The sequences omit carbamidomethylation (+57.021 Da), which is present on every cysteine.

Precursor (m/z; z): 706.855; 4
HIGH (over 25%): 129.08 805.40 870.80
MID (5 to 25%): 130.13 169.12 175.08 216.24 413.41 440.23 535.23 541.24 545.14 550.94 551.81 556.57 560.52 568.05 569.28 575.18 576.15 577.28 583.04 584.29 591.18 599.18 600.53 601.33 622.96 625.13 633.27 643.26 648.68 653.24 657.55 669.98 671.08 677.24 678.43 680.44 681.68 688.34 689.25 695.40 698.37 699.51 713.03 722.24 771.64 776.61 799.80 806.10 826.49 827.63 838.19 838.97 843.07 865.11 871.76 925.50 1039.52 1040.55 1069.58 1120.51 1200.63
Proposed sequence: SKPVTSRPQSSEMLEQNVKEEHQR
Chance of being right: 99%
PTMs: none | Calculated monoisotopic mass: 2823.3934 Da | Matched intensity: 38% | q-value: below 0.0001 | Measured neutral mass: 2823.391 Da | Order not fixed by the main ion series: S1-K2, T5-S6, R7-E12, M13-E15, H22-Q23
What each peak is:
ion	m/z
y1+	175.08
b2+	216.24
y3+	440.23
y4+	569.28
y9++	584.29
b6+	600.53
b6+ 13C	601.33
b12++	643.26
y5-H2O+	680.44
y5+	698.37
y20+++	805.40
y6+	826.49
y6+ 13C	827.63
y21+++	838.19
y22+++	870.80
y7+	925.50
y8+	1039.52
y8+ 13C	1040.55

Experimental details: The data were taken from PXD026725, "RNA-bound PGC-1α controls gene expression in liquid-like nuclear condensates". Source species: Mus musculus. The peptides result from digestion with trypsin. Fragment m/z values are accurate only to about 0.5.